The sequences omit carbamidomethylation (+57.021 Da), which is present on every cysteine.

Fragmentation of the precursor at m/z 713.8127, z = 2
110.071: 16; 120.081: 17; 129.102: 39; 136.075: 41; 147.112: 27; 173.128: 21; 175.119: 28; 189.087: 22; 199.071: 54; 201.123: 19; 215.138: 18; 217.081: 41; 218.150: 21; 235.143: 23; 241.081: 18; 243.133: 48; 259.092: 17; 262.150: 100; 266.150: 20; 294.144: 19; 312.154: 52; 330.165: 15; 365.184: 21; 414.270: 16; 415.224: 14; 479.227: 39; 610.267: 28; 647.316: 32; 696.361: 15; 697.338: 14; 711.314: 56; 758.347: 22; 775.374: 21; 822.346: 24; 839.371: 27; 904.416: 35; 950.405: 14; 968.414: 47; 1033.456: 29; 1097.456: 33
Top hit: ESLEEQTMNM[Oxidation]AK
Probability correct: 99%
Molecular formula: C56H95N15O24S2
Monoisotopic mass: 1425.6116 Da
Error: -0.5 ppm
Intensity explained: 69%
Bonds covered: 10 of 11
Neutral mass: 1425.611 Da
Assigned peaks: y1-18 at 129.102, y1 at 147.112, a2 at 189.087, b2-18 at 199.071, y2-17 at 201.123, internal LE-28 at 215.138, b2 at 217.081, y2 at 218.150, internal EE-18 at 241.081, internal LE at 243.133, internal EE at 259.092, b3-18 at 312.154, b3 at 330.165, y3 at 365.184, y4 at 479.227, y5 at 610.267, y6-64 at 647.316, y6 at 711.314, y7-64 at 775.374, y7-17 at 822.346, y7 at 839.371, y8-64 at 904.416, y8-18 at 950.405, y8 at 968.414, y9-64 at 1033.456, y9 at 1097.456

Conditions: The study tests how 312 therapeutic compounds affect the metaproteomes of six ex vivo cultured human gut microbiota, looking at functional redundancy and antimicrobial resistance proteins. This deposit holds two label-free runs from the drug-screen plates. Recorded for this sample: organism: human gut metagenome; material: feces (ex vivo cultured gut microbiota). enzyme=trypsin. The instrument was Orbitrap Exploris 480, and the fragmentation method was HCD.